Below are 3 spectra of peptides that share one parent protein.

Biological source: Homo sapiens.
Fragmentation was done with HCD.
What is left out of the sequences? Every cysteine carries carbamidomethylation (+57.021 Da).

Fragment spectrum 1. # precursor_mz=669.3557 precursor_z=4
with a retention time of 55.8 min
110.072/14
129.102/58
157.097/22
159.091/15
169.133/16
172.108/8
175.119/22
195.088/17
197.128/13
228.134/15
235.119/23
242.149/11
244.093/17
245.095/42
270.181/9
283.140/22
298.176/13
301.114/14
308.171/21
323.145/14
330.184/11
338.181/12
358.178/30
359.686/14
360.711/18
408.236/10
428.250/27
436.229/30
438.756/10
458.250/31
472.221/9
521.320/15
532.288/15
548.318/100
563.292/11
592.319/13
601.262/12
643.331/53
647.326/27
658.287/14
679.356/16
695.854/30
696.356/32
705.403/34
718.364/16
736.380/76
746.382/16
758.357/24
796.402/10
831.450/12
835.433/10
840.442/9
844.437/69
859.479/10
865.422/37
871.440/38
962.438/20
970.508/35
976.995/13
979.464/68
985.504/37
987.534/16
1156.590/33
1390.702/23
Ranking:
1) GVLQGHIPGQPVTPHWVLDGQPWR (almost certain, 99%)
Peaks accounted for: imm. H (110.072), a2 (129.102), b2 (157.097), imm. W (159.091), internal PV-CO (169.133), y1 (175.119), internal GH (195.088), internal PV (197.128), internal PH (235.119), internal LQ (242.149), b3 (270.181), internal PGQ (283.140), internal PVT (298.176), internal DGQ (301.114), internal GHI (308.171), internal QGH (323.145), internal LQGH (436.229), y3 (458.250), internal PVTPH (532.288), y14^3+ (563.292), b6 (592.319), y5 (643.331), y10^2+ (647.326), y11^2+ (695.854), y11^2+ isotope (696.356), b7 (705.403), internal PVTPHW (718.364), y12^2+ (746.382), y6 (758.357), y14-H2O^2+ (835.433), y14^2+ (844.437), b9 (859.479), y7 (871.440), y8 (970.508), y17-NH3^2+ (976.995), y17^2+ (985.504), b10 (987.534), y9 (1156.590), y11 (1390.702)

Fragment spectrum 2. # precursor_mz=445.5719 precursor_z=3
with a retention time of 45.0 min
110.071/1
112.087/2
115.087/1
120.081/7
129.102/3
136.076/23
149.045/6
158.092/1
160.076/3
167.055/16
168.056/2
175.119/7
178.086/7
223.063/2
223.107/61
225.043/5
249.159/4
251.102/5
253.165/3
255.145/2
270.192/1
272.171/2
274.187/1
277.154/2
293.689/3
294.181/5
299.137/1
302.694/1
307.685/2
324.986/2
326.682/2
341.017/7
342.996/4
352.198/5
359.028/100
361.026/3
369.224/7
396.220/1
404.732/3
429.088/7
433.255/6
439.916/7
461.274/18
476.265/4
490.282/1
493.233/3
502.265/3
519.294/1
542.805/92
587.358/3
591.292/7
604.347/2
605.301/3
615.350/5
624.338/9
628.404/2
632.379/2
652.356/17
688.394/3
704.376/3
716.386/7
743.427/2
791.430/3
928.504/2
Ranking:
1) SYYLRPWPPR (almost certain, 99%)
Peaks accounted for: imm. R-NH3 (112.087), imm. Y (136.076), y1-NH3 (158.092), y1 (175.119), a2 (223.107), internal YL-CO (249.159), b2 (251.102), y2-NH3 (255.145), internal LR (270.192), y2 (272.171), internal YL (277.154), y5^2+ (326.682), y3-NH3 (352.198), y3 (369.224), y6-NH3^2+ (396.220), y6^2+ (404.732), internal YLR (433.255), y7^2+ (461.274), y8^2+ (542.805), y9^2+ (624.338), y5 (652.356), y6-NH3 (791.430)

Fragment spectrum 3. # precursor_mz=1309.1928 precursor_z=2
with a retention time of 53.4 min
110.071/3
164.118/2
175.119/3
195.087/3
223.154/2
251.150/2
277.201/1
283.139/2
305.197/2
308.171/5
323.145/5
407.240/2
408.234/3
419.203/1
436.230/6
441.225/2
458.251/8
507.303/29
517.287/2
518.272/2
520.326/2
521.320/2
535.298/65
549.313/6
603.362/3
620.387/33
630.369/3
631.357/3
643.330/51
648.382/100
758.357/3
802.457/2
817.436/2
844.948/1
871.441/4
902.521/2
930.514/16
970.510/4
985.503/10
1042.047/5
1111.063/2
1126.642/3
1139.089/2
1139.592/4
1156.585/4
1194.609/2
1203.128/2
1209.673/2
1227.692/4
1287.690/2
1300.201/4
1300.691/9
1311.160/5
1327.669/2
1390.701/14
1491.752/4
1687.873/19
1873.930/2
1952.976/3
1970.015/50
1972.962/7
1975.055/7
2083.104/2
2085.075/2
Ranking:
1) VLQGHIPGQPVTPHWVLDGQPWR (almost certain, 99%)
Peaks accounted for: imm. H (110.071), y1 (175.119), internal GH (195.087), internal HI-CO (223.154), internal HI (251.150), internal PGQ (283.139), internal GHI (308.171), internal QGH (323.145), internal LQGH (436.230), y3-NH3 (441.225), y3 (458.251), a5 (507.303), b5-H2O (517.287), b5-NH3 (518.272), b5 (535.298), a6 (620.387), b6-H2O (630.369), b6-NH3 (631.357), y5 (643.330), b6 (648.382), y6 (758.357), b8 (802.457), y7 (871.441), a9 (902.521), b9 (930.514), y8 (970.510), y17^2+ (985.503), y18^2+ (1042.047), b11 (1126.642), y20^2+ (1139.089), y20^2+ isotope (1139.592), y9 (1156.585), y21-NH3^2+ (1194.609), y21^2+ (1203.128), b12-H2O (1209.673), b12 (1227.692), p-NH3^2+ (1300.691), y11 (1390.701), y12 (1491.752), y14 (1687.873), y17-NH3 (1952.976), y17 (1970.015), b18 (1975.055), y18 (2083.104)

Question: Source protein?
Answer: Disintegrin and metalloproteinase domain-containing protein 33 (ADAM33, Q9BZ11).

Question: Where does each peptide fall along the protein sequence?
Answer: GVLQGHIPGQPVTPHWVLDGQPWR (29-52), VLQGHIPGQPVTPHWVLDGQPWR (30-52), SYYLRPWPPR (147-156).

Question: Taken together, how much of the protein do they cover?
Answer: The sequence coverage is 34 of 813 residues, equal to 4%.